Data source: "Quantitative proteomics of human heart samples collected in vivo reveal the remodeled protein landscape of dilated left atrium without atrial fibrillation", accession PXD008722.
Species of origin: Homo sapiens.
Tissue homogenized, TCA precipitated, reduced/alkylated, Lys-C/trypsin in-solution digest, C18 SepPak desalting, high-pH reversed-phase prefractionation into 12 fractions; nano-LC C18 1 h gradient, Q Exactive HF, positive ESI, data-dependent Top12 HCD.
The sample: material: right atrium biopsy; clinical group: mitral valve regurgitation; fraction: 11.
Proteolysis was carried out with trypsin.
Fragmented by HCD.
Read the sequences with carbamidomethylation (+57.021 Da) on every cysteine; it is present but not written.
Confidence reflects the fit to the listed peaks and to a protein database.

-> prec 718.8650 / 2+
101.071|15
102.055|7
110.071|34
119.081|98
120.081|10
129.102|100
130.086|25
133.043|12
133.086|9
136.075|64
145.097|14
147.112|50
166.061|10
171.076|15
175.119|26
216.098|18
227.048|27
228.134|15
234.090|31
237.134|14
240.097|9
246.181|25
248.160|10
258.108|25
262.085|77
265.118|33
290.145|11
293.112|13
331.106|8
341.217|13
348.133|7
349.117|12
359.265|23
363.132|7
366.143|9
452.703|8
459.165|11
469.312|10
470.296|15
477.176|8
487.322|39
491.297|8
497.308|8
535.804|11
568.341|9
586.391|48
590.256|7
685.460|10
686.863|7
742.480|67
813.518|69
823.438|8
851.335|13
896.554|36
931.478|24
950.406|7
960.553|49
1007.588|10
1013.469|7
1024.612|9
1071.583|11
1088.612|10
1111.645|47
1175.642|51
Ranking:
* TCSQM(+15.99)AGVVQLVK: confident, 99%
Mods: oxidation on M5
Calculated monoisotopic mass: 1435.7163 Da
Backbone bonds with an ion: 11 of 12
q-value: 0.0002
Protein match: Mitochondrial potassium channel (CCDC51, Q96ER9)
Position in protein: 330-342
Species: Homo sapiens
Marked peaks:
y1-18 129.102
b2 262.085
y8 813.518
y7 742.480
y11 1175.642
y1 147.112
y9 960.553
y5 586.391
y11-64 1111.645
y4 487.322
y9-64 896.554
a2 234.090
y1-17 130.086
y2 246.181
y3 359.265
internal SQ 216.098
internal VQ 228.134
imm Q 101.071
y4-17 470.296
internal VQL 341.217
b8 851.335
b3 349.117
imm C(cam) 133.043
y10-17 1071.583
b4-18 459.165
y6 685.460
y10 1088.612
y4-18 469.312
y10-64 1024.612
b4 477.176
b3-18 331.106
b9 950.406
parent-64^2 686.863
internal SQM(+15.99) 363.132